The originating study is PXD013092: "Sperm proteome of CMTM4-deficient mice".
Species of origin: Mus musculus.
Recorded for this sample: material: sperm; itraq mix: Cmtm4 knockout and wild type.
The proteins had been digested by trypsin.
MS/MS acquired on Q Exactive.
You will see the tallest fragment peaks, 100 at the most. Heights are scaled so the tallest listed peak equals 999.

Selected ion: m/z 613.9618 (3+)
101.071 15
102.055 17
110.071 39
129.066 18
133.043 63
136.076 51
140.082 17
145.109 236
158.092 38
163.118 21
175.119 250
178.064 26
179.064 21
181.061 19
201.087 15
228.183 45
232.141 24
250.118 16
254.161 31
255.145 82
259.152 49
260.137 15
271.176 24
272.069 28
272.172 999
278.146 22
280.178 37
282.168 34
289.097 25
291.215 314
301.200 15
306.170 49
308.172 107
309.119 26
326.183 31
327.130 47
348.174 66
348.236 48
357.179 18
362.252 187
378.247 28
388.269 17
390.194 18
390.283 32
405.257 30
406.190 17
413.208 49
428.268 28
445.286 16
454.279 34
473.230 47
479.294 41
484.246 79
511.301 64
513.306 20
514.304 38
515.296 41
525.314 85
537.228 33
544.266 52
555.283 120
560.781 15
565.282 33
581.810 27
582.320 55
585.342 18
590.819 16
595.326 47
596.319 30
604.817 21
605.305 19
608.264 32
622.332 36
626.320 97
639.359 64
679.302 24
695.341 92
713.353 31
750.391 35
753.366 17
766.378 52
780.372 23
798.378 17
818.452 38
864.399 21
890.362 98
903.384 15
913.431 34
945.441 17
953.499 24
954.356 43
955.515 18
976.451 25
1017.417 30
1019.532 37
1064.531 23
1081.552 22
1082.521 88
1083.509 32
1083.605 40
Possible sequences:
1) [iTRAQ4plex]-HMAAASAEC[Carbamidomethyl]QNYAK[iTRAQ4plex] - 99%
Chemical formula: C71[13C]6H122N22[15N]2O24S2
Error: -0.6 ppm
Share of listed intensity explained: 33%
Bonds covered: 11 of 13
Measured neutral mass: 1838.864 Da
Order taken from the database: A7-E8, C9-Q10
Peaks accounted for:
101.071: immonium Q
102.055: immonium E
110.071: immonium H
133.043: immonium C(cam)
136.076: immonium Y
145.109: tag ion
278.146: b(4)++
282.168: b(1)
291.215: y(1)
348.174: b(6)-H2O++
357.179: b(6)++
362.252: y(2)
413.208: b(2)
484.246: b(3)
525.314: y(3)
555.283: b(4)
622.332: y(4)-NH3
626.320: b(5)
639.359: y(4)
695.341: b(6)-H2O
713.353: b(6)
750.391: y(5)-NH3
766.378: b(7)-H2O
913.431: b(8)